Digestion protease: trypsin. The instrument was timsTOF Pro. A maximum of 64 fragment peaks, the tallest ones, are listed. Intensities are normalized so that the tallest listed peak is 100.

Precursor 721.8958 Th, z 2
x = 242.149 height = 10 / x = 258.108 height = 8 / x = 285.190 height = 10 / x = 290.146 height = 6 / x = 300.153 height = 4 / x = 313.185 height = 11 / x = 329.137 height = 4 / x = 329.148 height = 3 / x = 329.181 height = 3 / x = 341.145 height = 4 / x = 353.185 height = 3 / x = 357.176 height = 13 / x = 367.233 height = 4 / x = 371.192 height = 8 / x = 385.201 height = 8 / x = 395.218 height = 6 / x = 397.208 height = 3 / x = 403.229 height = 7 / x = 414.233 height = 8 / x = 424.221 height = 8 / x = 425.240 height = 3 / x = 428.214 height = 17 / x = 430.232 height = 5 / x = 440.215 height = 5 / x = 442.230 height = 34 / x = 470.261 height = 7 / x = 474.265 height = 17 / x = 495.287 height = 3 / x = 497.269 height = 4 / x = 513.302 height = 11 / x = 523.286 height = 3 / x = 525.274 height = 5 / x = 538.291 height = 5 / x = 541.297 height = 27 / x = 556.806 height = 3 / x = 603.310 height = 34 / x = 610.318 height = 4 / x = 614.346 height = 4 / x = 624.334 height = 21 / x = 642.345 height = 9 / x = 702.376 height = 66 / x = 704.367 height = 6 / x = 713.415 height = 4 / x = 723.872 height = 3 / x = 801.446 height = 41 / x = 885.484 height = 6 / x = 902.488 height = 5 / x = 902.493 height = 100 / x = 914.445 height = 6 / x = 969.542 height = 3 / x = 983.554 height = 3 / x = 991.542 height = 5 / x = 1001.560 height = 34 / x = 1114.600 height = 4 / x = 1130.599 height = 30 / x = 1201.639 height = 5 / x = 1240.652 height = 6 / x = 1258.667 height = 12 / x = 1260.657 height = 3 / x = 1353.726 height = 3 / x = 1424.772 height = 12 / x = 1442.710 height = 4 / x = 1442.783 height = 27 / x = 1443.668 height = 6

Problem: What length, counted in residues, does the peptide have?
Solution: Residue count: 14.

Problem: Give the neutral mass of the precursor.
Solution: 1441.777 Da, the result of (m/z minus 1.00728) times 2.

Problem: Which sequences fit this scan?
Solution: ALGAEVTVVEAIDR
Confidence: 0.99

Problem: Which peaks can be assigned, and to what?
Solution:
- b3, 242.149
- int. GAE, 258.108
- a4, 285.190
- y2, 290.146
- int. AEV, 300.153
- b4, 313.185
- int. GAEV, 357.176
- int. LGAE, 371.192
- y3, 403.229
- a5, 414.233
- b5-H2O, 424.221
- b5, 442.230
- y4, 474.265
- a6, 513.302
- b6-H2O, 523.286
- b6, 541.297
- y5, 603.310
- a7, 614.346
- b7-H2O, 624.334
- b7, 642.345
- y6, 702.376
- y7, 801.446
- y8, 902.493
- y9-H2O, 983.554
- y9, 1001.560
- y10, 1130.599
- y11, 1201.639
- y12-H2O, 1240.652
- y12, 1258.667
- y13-H2O, 1353.726
- prec, 1442.783

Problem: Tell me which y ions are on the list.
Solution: y2, y3, y4, y5, y6, y7, y8, y9, y10, y11 and y12.

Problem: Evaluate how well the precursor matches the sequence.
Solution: By calculation the m/z is 721.8961, which means an error of -0.4 ppm.

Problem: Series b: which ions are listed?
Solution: b3, b4, b5, b6 and b7.

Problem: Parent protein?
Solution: Dihydrolipoyl dehydrogenase (CCNA_01805, A0A0H3C955), residues 199 to 212.